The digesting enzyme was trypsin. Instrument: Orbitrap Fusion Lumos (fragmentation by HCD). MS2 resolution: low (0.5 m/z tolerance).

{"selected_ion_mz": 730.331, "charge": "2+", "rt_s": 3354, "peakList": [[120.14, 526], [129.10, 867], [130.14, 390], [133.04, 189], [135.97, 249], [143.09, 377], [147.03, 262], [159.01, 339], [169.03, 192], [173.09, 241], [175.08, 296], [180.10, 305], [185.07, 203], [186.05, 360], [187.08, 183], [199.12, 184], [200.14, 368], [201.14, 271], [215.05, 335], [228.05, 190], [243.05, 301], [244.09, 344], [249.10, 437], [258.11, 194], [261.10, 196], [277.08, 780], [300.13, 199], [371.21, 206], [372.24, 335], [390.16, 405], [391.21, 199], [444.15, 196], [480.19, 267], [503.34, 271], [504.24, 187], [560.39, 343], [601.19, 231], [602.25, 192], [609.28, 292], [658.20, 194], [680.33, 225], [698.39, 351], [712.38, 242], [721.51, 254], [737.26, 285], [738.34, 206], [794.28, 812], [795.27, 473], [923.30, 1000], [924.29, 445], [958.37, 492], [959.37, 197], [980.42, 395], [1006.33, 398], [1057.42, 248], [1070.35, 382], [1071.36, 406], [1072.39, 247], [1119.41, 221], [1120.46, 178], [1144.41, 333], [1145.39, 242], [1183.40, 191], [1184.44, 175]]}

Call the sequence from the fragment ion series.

The precursor is at m/z 730.331, its charge is 2+, and its neutral mass is 1458.647 Da.

y fragments, read from the C-terminus, starting with one water and one proton (19.018):
y1 175.08: +156.06 = R
y? 480.19: +305.11 = an open gap
y? 609.28: +129.09 = E
y? 680.33: +71.05 = A
y? 737.26: +56.93 = G
y? 794.28: +57.02 = G
y? 923.30: +129.02 = E
y? 1070.35: +147.05 = a gap consistent with F, or M(+15.99)
y? 1183.40: +113.05 = L/I
Final y -> MH+: 276.25 = a gap (could be E + F, or E + M(+15.99), or L/I + Y, in either order)

b series | from N-terminus | start H+ (1.007):
b2 277.08: +276.07 = a gap (could be E + F, or E + M(+15.99), or L/I + Y, in either order)
b3 390.16: +113.08 = L/I
b? 980.42: +590.26 = an open gap

The steps fix [276.07]L[147.05]EGGAE[305.11]R, where a mass stands for residues that they leave open. I and L are not distinguished.

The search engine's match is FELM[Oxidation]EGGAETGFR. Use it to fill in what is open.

276.07 = FE (calculated 276.111)
147.05 = M[Oxidation] (calculated 147.035)
305.11 = TGF (calculated 305.138)
The whole peptide comes to 1458.645 Da, against 1458.647 measured.

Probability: 99%
Ions assigned: 923.30: y9; 794.28: y8; 277.08: b2; 795.27: y8 13C; 924.29: y9 13C; 249.10: a2; 390.16: b3; 980.42: b9; 1070.35: y10; 175.08: y1; 609.28: y5; 737.26: y7; 480.19: y4; 721.51: prec-H2O²⁺; 680.33: y6; 1183.40: y11; 1184.44: y11 13C